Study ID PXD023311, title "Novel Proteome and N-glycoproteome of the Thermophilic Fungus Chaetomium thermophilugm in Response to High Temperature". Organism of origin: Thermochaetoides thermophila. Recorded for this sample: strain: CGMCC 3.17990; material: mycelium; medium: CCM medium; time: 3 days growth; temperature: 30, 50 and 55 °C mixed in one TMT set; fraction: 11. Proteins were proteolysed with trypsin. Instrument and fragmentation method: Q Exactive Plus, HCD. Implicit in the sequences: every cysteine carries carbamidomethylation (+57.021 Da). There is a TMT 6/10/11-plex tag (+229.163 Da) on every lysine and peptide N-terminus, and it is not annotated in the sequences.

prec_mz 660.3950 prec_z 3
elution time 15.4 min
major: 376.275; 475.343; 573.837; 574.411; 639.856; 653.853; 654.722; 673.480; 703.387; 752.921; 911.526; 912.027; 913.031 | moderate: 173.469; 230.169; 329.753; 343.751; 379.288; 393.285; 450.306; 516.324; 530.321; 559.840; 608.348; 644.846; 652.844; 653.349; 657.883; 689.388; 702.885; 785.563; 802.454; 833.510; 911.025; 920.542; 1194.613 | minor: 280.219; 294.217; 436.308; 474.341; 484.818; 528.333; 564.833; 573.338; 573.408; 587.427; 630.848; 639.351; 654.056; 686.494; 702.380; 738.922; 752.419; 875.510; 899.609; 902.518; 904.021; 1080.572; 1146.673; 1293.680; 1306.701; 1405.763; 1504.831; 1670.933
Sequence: KVVNCSCVVVK
Posterior probability: 0.99
Runners-up: nothing close
Modified residues: only the fixed ones; Chemical formula: C78[13C]12H158N19[15N]3O22S2; Theoretical neutral mass: 1978.1676 Da; Bond coverage: 10 of 10; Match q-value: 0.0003; Source protein: 40S ribosomal protein S12 (CTHT_0070080, G0SHH9); Organism: Chaetomium thermophilum
Marked peaks:
653.853 b7++
574.411 y3
475.343 y2
703.387 b8++
376.275 y1
752.921 b9++
673.480 y4
654.722 precursor-NH3+++
573.837 b6++
530.321 b5++
833.510 y5
393.285 b3++
920.542 y6
230.169 whole tag
450.306 b4++
644.846 b7-H2O++
343.751 b2++
1194.613 y8
802.454 b10++
785.563 b3
1080.572 y7
899.609 b4
587.427 b1
1146.673 b6
1293.680 y9
686.494 b2
294.217 b1++
1306.701 b7
1405.763 b8
564.833 b6-H2O++
1504.831 b9